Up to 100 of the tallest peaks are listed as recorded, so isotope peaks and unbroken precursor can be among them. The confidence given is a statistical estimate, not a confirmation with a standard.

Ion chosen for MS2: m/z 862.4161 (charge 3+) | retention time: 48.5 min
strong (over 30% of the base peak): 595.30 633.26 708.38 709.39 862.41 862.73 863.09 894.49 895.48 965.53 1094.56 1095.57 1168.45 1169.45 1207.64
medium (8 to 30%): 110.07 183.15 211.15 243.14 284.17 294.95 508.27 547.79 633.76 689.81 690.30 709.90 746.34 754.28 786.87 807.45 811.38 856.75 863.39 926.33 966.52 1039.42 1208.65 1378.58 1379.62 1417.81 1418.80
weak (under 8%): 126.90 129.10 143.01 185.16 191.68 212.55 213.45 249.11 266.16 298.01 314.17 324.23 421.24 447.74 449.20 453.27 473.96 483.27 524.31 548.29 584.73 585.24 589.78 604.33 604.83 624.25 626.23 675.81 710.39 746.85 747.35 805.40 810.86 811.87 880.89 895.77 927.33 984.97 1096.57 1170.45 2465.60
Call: GDNDSHQGDLEPILEASVLSSHHK
Match confidence: 99%
Modifications: none
Elemental formula: C108H169N33O41
Source protein: Adiponectin receptor protein 2 (ADIPOR2, Q86V24)
Order taken from the database: G1-H6, G8-D9, H23-K24
Peak assignments: 1168.45 (b11), 1169.45 (b11 isotope), 709.39 (y13²⁺), 708.38 (y6), 1094.56 (y10), 965.53 (y9), 595.30 (y5), 1207.64 (y11), 894.49 (y8), 633.26 (b12²⁺), 1095.57 (y10 isotope), 746.34 (b14²⁺), 633.76 (b12²⁺ isotope), 1208.65 (y11 isotope), 926.33 (b9), 1378.58 (b13), 211.15 (int. PI), 183.15 (int. PI-CO), 689.81 (b13²⁺), 807.45 (y7), 284.17 (y2), 1039.42 (b10), 1417.81 (y13), 243.14 (int. LE), 508.27 (y4), 547.79 (y10²⁺), 754.28 (b7), 856.75 (parent-NH3³⁺), 1418.80 (y13 isotope), 690.30 (b13²⁺ isotope), 110.07 (Imm-H), 266.16 (y2-H2O), 453.27 (int. LEPI), 810.86 (b15²⁺), 1170.45 (b11 2nd isotope), 746.85 (b14²⁺ isotope), 604.33 (y11²⁺), 927.33 (b9 isotope), 626.23 (b6), 447.74 (y8²⁺), 624.25 (b12-H2O²⁺), 421.24 (y3), 880.89 (b17-H2O²⁺), 483.27 (y9²⁺), 1096.57 (y10 2nd isotope), 584.73 (b11²⁺), 747.35 (b14²⁺ 2nd isotope), 314.17 (int. LEA), 129.10 (y1-H2O)

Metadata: Derived from Homo sapiens. Enzymatic digestion was performed using trypsin. Fragmented using HCD.